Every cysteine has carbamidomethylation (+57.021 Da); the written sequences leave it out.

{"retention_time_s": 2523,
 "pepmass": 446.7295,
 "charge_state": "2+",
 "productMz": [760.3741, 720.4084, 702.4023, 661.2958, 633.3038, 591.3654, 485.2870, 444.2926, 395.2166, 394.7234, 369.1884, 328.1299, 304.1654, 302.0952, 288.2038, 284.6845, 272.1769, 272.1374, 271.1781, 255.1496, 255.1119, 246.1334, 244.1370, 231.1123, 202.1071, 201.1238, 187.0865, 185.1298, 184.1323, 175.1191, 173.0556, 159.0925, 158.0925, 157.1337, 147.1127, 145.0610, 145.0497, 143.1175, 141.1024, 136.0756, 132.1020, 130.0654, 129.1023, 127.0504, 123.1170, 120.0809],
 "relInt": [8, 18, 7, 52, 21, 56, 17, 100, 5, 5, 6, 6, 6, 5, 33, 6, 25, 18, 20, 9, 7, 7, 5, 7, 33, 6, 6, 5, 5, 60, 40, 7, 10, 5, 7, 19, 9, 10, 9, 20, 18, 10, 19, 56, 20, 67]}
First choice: GDEFGVLR - secure, 99%
Formula: C39H61N11O13
Theoretical neutral mass: 891.4450 Da
Precursor error: -0.7 ppm
Matched intensity: 50%
Bond coverage: 5 of 7
What each peak is: {"175.1191": "y(1)", "288.2038": "y(2)", "444.2926": "y(4)", "591.3654": "y(5)", "720.4084": "y(6)", "173.0556": "b(2)", "302.0952": "b(3)", "158.0925": "y(1)-17", "271.1781": "y(2)-17", "702.4023": "y(6)-18", "145.0610": "a(2)", "304.1654": "int(FGV)", "120.0809": "imm F"}

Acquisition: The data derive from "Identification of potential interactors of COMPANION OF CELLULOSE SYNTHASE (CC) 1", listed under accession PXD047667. Sample organism: Arabidopsis thaliana. Sample conditions: material: seedlings; time: 10 days growth; medium: liquid half-strength Murashige and Skoog with 1% sucrose; extract: microsomal fraction, anti-GFP immunoprecipitation. The proteins had been digested by trypsin. MS2 spectra: HCD, acquired on Q Exactive HF.